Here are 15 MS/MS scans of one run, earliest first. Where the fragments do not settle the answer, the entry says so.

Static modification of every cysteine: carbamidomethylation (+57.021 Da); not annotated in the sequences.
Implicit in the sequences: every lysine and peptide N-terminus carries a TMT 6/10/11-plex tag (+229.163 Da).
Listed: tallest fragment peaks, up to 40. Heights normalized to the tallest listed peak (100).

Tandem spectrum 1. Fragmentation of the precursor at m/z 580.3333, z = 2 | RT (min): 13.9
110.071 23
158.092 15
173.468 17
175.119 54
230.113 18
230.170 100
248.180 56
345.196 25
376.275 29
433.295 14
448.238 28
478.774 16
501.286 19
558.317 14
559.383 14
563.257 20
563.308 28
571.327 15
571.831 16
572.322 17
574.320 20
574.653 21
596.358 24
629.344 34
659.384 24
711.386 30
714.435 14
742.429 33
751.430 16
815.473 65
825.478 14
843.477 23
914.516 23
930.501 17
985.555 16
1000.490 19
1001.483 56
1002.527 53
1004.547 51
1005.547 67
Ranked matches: {"N[+0.9840]GVAGITAAR": "very high, 99%"}
Precursor error: -3.4 ppm
Source protein: Long-chain fatty acid CoA ligase-like protein (CTHT_0008560, G0S032)
Taxon: Chaetomium thermophilum
Precursor neutral mass: 1158.652 Da
Peak annotations: y_1-NH3+ 158.092; y_1+ 175.119; cleaved tag 230.170; b_1+ 345.196; b_3+ 501.286; prec-H2O++ 571.327; prec-H2O++ M+1 571.831; b_4+ 572.322; b_5+ 629.344; y_7+ 659.384; a_6+ 714.435; b_6+ 742.429; y_9+ 815.473; b_7+ 843.477; b_8+ 914.516; b_9+ 985.555

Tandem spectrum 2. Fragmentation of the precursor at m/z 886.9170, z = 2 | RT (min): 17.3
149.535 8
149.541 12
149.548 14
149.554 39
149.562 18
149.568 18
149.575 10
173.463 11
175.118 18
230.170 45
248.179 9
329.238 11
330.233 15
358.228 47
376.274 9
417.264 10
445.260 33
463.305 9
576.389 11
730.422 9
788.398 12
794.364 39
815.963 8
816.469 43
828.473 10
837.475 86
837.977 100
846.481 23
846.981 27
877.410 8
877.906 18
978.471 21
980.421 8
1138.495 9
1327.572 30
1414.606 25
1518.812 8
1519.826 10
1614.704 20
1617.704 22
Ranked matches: {"QSPSYADCVCSLR picked at isotope +1": "very high, 99%"}
Source protein: DASH complex subunit SPC19 (SPC19, G0S0N0)
Taxon: Chaetomium thermophilum
Precursor neutral mass: 1771.819 Da (M+1 peak)
Peak annotations: y_1+ 175.118; cleaved tag 230.170; a_1+ 330.233; b_1+ 358.228; a_2+ 417.264; b_2+ 445.260; y_6+ 794.364; prec-H2O++ 877.410; prec-NH3++ 877.906; b_7+ 978.471; y_8+ 980.421; b_8+ 1138.495; y_11+ 1327.572; y_12+ 1414.606

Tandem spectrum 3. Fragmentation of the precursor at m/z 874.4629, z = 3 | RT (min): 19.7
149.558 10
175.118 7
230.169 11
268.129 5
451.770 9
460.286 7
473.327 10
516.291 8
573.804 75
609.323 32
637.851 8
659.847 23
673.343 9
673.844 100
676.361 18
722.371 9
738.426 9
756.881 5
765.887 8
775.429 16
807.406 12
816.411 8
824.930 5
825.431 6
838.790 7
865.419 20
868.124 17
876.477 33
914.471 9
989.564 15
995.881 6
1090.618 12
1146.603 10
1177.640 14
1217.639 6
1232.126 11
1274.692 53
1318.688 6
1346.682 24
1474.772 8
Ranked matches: {"DKAEEDAEPSTLTVSEIATR picked at isotope +1": "very high, 99%"}
Source protein: Putative heat shock protein (CTHT_0008010, G0RZX9)
Taxon: Chaetomium thermophilum
Precursor neutral mass: 2620.367 Da (M+1 peak)
Peak annotations: y_1+ 175.118; cleaved tag 230.169; b_4++ 451.770; y_4+ 460.286; b_5++ 516.291; b_6++ 573.804; b_7++ 609.323; y_12++ 637.851; b_8++ 673.844; y_6+ 676.361; b_9++ 722.371; b_10-H2O++ 756.881; b_10++ 765.887; y_7+ 775.429; b_11-H2O++ 807.406; b_11++ 816.411; prec-H2O+++ 868.124; y_8+ 876.477; b_13-H2O++ 914.471; y_9+ 989.564; y_10+ 1090.618; b_6+ 1146.603; y_11+ 1177.640; b_7+ 1217.639; y_12+ 1274.692; a_8+ 1318.688; b_8+ 1346.682; y_14+ 1474.772

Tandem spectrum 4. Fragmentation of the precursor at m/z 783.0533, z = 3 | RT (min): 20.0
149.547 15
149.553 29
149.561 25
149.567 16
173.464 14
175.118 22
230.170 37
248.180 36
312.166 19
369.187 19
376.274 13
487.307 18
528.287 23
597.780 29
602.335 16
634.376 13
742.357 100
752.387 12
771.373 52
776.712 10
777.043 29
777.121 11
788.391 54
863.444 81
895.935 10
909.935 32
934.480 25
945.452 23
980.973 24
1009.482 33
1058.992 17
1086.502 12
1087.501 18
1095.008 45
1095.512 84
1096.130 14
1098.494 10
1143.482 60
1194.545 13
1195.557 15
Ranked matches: {"GSLFNDAIRPCDNEAAGPGR picked at isotope +1": "very high, 99%"}
Source protein: Uncharacterized protein (CTHT_0065420, G0SG85)
Taxon: Chaetomium thermophilum
Precursor neutral mass: 2346.138 Da (M+1 peak)
Peak annotations: y_1+ 175.118; cleaved tag 230.170; y_3-NH3+ 312.166; y_4-NH3+ 369.187; b_3+ 487.307; y_6+ 528.287; b_9++ 602.335; b_4+ 634.376; y_14++ 742.357; y_8+ 771.373; prec-H2O+++ 776.712; prec-NH3+++ 777.043; b_12++ 788.391; b_6+ 863.444; b_14++ 909.935; b_7+ 934.480; b_15++ 945.452; b_16++ 980.973; b_17++ 1009.482; y_11+ 1143.482

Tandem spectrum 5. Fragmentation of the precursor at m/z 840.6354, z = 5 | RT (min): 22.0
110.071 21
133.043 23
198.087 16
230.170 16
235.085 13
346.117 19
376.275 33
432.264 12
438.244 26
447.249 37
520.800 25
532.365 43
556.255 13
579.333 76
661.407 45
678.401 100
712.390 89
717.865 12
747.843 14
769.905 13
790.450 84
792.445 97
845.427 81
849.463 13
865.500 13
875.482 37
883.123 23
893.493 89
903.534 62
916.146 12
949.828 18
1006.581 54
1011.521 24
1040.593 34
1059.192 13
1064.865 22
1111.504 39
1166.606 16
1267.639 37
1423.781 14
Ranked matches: {"TTFVNTLCGQTVLPHKECDDPNTAHLEEGVK picked at isotope +1": "very high, 98%"}
Source protein: Septin-type G domain-containing protein (CTHT_0011000, G0S0R8)
Taxon: Chaetomium thermophilum
Precursor neutral mass: 4198.141 Da (M+1 peak)
Peak annotations: immonium H 110.071; immonium C(cam) 133.043; cleaved tag 230.170; internal CGQ 346.117; y_1+ 376.275; b_2+ 432.264; y_7++ 520.800; y_3+ 532.365; b_3+ 579.333; y_4+ 661.407; b_4+ 678.401; y_11++ 712.390; y_12++ 769.905; y_5+ 790.450; b_5+ 792.445; y_18+++ 845.427; a_6+ 865.500; b_6-H2O+ 875.482; y_19+++ 883.123; b_6+ 893.493; y_6+ 903.534; y_20+++ 916.146; y_21+++ 949.828; b_7+ 1006.581; y_23+++ 1011.521; y_7+ 1040.593; y_24+++ 1064.865; b_8+ 1166.606; y_18++ 1267.639; y_11+ 1423.781

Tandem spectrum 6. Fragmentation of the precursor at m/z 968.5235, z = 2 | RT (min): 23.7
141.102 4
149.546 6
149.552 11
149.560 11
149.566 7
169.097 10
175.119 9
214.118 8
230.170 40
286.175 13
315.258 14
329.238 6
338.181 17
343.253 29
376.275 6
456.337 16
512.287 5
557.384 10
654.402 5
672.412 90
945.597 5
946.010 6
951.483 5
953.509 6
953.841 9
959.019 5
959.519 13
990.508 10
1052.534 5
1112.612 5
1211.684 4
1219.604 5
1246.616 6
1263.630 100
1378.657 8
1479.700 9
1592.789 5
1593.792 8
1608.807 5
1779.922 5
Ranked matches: {"LLTDPNTGAVTGVEYR picked at isotope +1": "very high, 99%"}
Source protein: Fumarate reductase (CTHT_0047930, G0SAV6)
Taxon: Chaetomium thermophilum
Precursor neutral mass: 1935.032 Da (M+1 peak)
Peak annotations: y_1+ 175.119; cleaved tag 230.170; a_1+ 315.258; y_2+ 338.181; b_1+ 343.253; b_2+ 456.337; b_3+ 557.384; b_4-H2O+ 654.402; b_4+ 672.412; y_9+ 951.483; prec-H2O++ 959.019; prec-H2O++ M+1 959.519; y_10+ 1052.534; b_9+ 1112.612; b_10+ 1211.684; y_12+ 1263.630; y_13+ 1378.657; y_14+ 1479.700; y_15+ 1592.789; y_15+ M+1 1593.792

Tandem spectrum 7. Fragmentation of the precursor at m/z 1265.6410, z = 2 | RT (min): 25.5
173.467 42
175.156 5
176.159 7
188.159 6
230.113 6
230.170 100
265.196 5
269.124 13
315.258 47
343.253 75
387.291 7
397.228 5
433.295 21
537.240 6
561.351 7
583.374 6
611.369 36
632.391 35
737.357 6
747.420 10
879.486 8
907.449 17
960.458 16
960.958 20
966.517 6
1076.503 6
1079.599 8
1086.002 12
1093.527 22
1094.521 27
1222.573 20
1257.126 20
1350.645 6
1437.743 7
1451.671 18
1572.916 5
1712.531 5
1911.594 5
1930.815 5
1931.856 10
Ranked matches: unidentified
Precursor neutral mass: 2529.267 Da

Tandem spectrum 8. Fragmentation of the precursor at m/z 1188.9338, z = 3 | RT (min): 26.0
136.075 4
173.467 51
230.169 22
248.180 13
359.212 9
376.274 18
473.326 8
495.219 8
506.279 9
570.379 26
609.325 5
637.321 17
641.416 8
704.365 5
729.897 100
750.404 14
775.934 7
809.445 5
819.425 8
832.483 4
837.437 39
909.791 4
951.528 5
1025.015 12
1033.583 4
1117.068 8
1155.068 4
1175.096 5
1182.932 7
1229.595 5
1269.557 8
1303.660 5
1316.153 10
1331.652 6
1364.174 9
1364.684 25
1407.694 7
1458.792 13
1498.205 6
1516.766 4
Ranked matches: {"EFMLSPPQGDALPAGSYDPGRDTYQAPPK picked at isotope +1": "high, 90%"}
Source protein: Aconitate hydratase, mitochondrial (CTHT_0048840, G0SB45)
Taxon: Chaetomium thermophilum
Precursor neutral mass: 3563.780 Da (M+1 peak)
Peak annotations: immonium Y 136.075; cleaved tag 230.169; b_1+ 359.212; y_1+ 376.274; y_2+ 473.326; internal PPQGD 495.219; b_2+ 506.279; y_3+ 570.379; a_3+ 609.325; b_3+ 637.321; y_4+ 641.416; y_11++ 729.897; b_4+ 750.404; a_5+ 809.445; b_5-H2O+ 819.425; b_5+ 837.437; y_17++ 1025.015; y_7+ 1033.583; y_19++ 1117.068; prec-NH3+++ 1182.932; a_10+ 1303.660; b_10+ 1331.652; y_24++ 1364.174; y_24++ M+1 1364.684; y_25++ 1407.694; y_11+ 1458.792

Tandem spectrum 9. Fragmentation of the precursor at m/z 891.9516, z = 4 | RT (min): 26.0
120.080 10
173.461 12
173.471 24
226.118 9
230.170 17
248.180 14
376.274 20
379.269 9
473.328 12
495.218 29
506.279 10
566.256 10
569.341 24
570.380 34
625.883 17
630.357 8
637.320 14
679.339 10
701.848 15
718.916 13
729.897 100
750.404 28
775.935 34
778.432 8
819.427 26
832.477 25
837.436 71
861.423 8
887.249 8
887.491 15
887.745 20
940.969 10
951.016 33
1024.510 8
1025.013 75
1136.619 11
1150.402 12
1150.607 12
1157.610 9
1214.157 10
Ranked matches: {"EFMLSPPQGDALPAGSYDPGRDTYQAPPK picked at isotope +1": "high, 90%"}
Source protein: Aconitate hydratase, mitochondrial (CTHT_0048840, G0SB45)
Taxon: Chaetomium thermophilum
Precursor neutral mass: 3563.777 Da (M+1 peak)
Peak annotations: immonium F 120.080; internal PQ 226.118; cleaved tag 230.170; y_1+ 376.274; y_2+ 473.328; internal PPQGD 495.218; b_2+ 506.279; internal PPQGDA 566.256; y_3+ 570.380; b_3+ 637.320; y_11++ 729.897; b_4+ 750.404; b_5-H2O+ 819.427; b_5+ 837.436; y_15++ 940.969; y_17++ 1025.013

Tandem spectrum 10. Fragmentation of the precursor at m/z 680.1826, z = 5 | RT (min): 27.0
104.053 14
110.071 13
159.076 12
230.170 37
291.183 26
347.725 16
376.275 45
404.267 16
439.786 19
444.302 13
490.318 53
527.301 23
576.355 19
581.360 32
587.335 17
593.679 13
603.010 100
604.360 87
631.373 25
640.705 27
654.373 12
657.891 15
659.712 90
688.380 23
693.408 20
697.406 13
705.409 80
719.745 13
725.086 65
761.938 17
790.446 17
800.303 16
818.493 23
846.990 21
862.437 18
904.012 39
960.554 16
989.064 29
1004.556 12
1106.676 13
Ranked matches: {"TIHILAIDHAAHGLNIGLTAMN[+0.9840]ALTNNK": "high, 85%", "none of these": "very low, 15%"}
Precursor error: +0.4 ppm
Source protein: Uncharacterized protein (CTHT_0068470, G0SH28)
Taxon: Chaetomium thermophilum
Precursor neutral mass: 3395.877 Da
Peak annotations: immonium M 104.053; immonium H 110.071; cleaved tag 230.170; b_3++ 291.183; b_4++ 347.725; y_1+ 376.275; b_5++ 404.267; b_6++ 439.786; b_2+ 444.302; y_2+ 490.318; b_13+++ 527.301; b_3+ 581.360; y_3-NH3+ 587.335; b_15+++ 603.010; y_3+ 604.360; b_16+++ 640.705; b_10++ 657.891; b_17+++ 659.712; y_4-NH3+ 688.380; b_11++ 693.408; b_18+++ 697.406; y_4+ 705.409; b_12++ 761.938; b_13++ 790.446; y_5+ 818.493; b_14++ 846.990; b_15++ 904.012; b_16++ 960.554; b_17++ 989.064; y_7+ 1004.556; b_8+ 1106.676

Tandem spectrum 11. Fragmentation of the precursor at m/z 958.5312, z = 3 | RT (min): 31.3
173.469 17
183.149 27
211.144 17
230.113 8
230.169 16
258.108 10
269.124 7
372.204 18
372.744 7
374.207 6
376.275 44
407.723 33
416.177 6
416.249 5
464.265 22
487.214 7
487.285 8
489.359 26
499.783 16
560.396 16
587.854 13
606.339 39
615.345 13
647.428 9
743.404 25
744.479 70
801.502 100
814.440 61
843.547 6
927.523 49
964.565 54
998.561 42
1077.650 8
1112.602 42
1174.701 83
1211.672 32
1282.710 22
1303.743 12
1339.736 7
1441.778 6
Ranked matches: {"WAQQALANVAGTQEPIYGPSAIK picked at isotope +2": "very high, 99%"}
Source protein: Survival factor 1 (CTHT_0031420, G0S4L4)
Taxon: Chaetomium thermophilum
Precursor neutral mass: 2872.572 Da (M+2 peak)
Peak annotations: internal PI-CO 183.149; internal PI 211.144; internal TQ 230.113; cleaved tag 230.169; internal QE 258.108; y_5++ 372.744; internal PIY 374.207; y_1+ 376.275; internal GTQE 416.177; b_1+ 416.249; b_2+ 487.285; y_2+ 489.359; y_3+ 560.396; y_9++ 587.854; b_3+ 615.345; y_4+ 647.428; b_4+ 743.404; y_5+ 744.479; y_6+ 801.502; b_5+ 814.440; b_6+ 927.523; y_7+ 964.565; b_7+ 998.561; y_8+ 1077.650; b_8+ 1112.602; y_9+ 1174.701; b_9+ 1211.672; b_10+ 1282.710; y_10+ 1303.743; b_11+ 1339.736

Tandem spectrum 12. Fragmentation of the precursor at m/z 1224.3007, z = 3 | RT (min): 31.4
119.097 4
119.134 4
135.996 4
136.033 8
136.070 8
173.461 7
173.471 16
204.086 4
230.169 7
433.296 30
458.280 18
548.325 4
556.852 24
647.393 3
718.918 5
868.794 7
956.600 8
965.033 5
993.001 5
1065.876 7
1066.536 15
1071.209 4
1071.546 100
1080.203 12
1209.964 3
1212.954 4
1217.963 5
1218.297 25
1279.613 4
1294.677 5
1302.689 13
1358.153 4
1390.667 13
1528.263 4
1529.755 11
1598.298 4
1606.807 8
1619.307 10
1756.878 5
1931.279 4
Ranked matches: {"LDPNNPADREYVELQWSWDRPLVVDGK picked at isotope +1": "high, 85%", "none of these": "very low, 15%"}
Source protein: Elongation factor 1-gamma-like protein (CTHT_0067860, G0SGX0)
Taxon: Chaetomium thermophilum
Precursor neutral mass: 3669.880 Da (M+1 peak)
Peak annotations: cleaved tag 230.169; y_2+ 433.296; b_2+ 458.280; y_3+ 548.325; y_8++ 556.852; y_4+ 647.393; y_7+ 956.600; b_8+ 1066.536; y_25+++ 1071.546; prec-H2O+++ 1217.963; prec-NH3+++ 1218.297; b_19++ 1279.613; y_19++ 1302.689; y_25-NH3++ 1598.298; y_25++ 1606.807; b_25++ 1619.307

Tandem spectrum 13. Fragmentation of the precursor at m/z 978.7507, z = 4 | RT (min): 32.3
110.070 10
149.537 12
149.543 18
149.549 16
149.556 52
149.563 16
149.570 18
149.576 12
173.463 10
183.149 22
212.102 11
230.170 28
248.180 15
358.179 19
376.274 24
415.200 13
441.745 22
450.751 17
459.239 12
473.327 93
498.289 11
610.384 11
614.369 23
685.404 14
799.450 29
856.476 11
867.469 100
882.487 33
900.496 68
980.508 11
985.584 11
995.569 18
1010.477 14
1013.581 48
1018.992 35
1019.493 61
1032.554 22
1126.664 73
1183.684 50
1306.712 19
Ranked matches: {"VGIDANTILGPIM[+15.9949]AFDPNASCNSPTLQPCHPK picked at isotope +2": "high, 85%", "none of these": "very low, 15%"}
Source protein: Glucoamylase (CTHT_0020730, G0S3E5)
Taxon: Chaetomium thermophilum
Precursor neutral mass: 3910.974 Da (M+2 peak)
Peak annotations: immonium H 110.070; internal PN 212.102; cleaved tag 230.170; internal PIM[+15.9949] 358.179; y_1+ 376.274; internal GPIM[+15.9949] 415.200; y_2+ 473.327; y_3+ 610.384; b_4+ 614.369; b_5+ 685.404; b_6+ 799.450; y_5+ 867.469; b_7-H2O+ 882.487; b_7+ 900.496; a_8+ 985.584; b_8-H2O+ 995.569; y_16-NH3++ 1010.477; b_8+ 1013.581; y_16++ 1018.992; y_16++ M+1 1019.493; b_9+ 1126.664; b_10+ 1183.684; y_9+ 1306.712

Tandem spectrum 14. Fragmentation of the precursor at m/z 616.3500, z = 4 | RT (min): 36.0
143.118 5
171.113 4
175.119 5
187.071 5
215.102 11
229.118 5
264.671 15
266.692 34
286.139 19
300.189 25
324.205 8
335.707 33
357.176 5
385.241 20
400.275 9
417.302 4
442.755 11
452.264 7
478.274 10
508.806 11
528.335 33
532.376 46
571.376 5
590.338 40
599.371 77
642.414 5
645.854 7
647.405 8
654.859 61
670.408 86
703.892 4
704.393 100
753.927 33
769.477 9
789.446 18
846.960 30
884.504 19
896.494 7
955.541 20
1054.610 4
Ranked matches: {"GIQAAVDAVVEYLQQN[+0.9840]KR picked at isotope +1": "high, 90%"}
Source protein: Mitochondrial heat shock protein 60-like protein (CTHT_0006080, G0RYB3)
Taxon: Chaetomium thermophilum
Precursor neutral mass: 2461.371 Da (M+1 peak)
Peak annotations: internal AV-CO 143.118; internal AV 171.113; y_1+ 175.119; internal DA 187.071; internal VD 215.102; internal VE 229.118; y_2++ 266.692; internal AVD 286.139; y_3++ 324.205; internal AAVD 357.176; b_2+ 400.275; y_5++ 452.264; y_6++ 508.806; b_3+ 528.335; y_2+ 532.376; a_4+ 571.376; y_7++ 590.338; b_4+ 599.371; a_5+ 642.414; y_8-H2O++ 645.854; y_3+ 647.405; y_8++ 654.859; b_5+ 670.408; y_9++ 704.393; y_10++ 753.927; b_6+ 769.477; y_11++ 789.446; y_12++ 846.960; b_7+ 884.504; y_13++ 896.494; b_8+ 955.541; b_9+ 1054.610

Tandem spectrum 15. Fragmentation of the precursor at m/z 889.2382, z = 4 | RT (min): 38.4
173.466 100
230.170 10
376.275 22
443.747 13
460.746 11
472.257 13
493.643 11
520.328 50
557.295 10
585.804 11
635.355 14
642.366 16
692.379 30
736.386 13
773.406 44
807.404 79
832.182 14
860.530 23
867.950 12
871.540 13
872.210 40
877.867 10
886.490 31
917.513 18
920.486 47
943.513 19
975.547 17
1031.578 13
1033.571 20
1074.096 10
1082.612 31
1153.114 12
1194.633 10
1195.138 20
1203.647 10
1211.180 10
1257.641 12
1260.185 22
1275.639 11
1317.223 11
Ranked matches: {"VTPDMLGSTGSITITKEDTIILN[+0.9840]GDGSK picked at isotope +2": "high, 90%"}
Source protein: Mitochondrial heat shock protein 60-like protein (CTHT_0006080, G0RYB3)
Taxon: Chaetomium thermophilum
Precursor neutral mass: 3552.924 Da (M+2 peak)
Peak annotations: cleaved tag 230.170; y_1+ 376.275; y_7++ 460.746; y_3+ 520.328; y_4+ 635.355; b_4+ 642.366; y_5+ 692.379; b_5+ 773.406; y_6+ 807.404; b_6+ 886.490; y_7+ 920.486; b_7+ 943.513; y_14++ 975.547; y_8+ 1033.571; y_16-NH3++ 1074.096; y_16++ 1082.612; b_18++ 1153.114; b_19-H2O++ 1194.633; b_19-NH3++ 1195.138; b_19++ 1203.647; y_19++ 1211.180; b_11-H2O+ 1257.641; b_20++ 1260.185; b_11+ 1275.639

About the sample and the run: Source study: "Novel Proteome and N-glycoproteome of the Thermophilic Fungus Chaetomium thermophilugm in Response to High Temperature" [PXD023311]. The sample was taken from Thermochaetoides thermophila. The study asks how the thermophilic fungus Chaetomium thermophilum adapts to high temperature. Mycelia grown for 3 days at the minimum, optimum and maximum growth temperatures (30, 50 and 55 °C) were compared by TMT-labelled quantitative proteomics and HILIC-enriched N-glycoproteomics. Sample conditions: strain: CGMCC 3.17990; material: mycelium; medium: CCM medium; time: 3 days growth; temperature: 30, 50 and 55 °C mixed in one TMT set; fraction: 1. Proteolytic enzyme: trypsin. The instrument in this experiment was Q Exactive Plus; ions were fragmented by HCD.